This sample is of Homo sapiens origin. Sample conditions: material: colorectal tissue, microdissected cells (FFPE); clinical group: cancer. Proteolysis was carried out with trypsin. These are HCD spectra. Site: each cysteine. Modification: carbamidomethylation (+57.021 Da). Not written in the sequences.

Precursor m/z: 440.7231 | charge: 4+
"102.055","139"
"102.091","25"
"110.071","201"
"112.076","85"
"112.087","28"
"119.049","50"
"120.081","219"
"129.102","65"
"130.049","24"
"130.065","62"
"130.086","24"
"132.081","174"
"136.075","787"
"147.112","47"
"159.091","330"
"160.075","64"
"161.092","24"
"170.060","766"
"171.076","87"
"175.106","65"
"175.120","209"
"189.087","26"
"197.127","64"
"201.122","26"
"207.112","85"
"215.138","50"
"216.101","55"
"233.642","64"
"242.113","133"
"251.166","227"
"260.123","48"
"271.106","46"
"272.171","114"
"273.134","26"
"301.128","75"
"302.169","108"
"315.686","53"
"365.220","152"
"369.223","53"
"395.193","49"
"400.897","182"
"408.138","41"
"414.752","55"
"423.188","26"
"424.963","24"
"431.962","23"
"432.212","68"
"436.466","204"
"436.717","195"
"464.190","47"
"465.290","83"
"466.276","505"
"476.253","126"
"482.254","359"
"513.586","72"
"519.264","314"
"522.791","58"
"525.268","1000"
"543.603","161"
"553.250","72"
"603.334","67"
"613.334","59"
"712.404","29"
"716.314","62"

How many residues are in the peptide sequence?
Number of residues: 14.

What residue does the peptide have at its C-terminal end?
Arginine, i.e. R.

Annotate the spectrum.
m/z 175.120: y1
m/z 251.166: y4(2+)
m/z 315.686: y5(2+)
m/z 365.220: y6(2+)
m/z 414.752: y7(2+)
m/z 522.791: y9(2+)
m/z 400.897: y10(3+)
m/z 482.254: y12(3+)
m/z 525.268: y13(3+)
m/z 613.334: y5-17
m/z 712.404: y6-17
m/z 436.466: precursor-17(4+)
m/z 102.055: imm E
m/z 112.087: imm R-17
m/z 159.091: imm W
m/z 436.717: precursor-17(4+) iso1

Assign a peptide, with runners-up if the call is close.
WEEDRDTVVEGLRR - 99%

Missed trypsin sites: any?
The enzyme failed to cut after R5 and R13, giving a count of 2.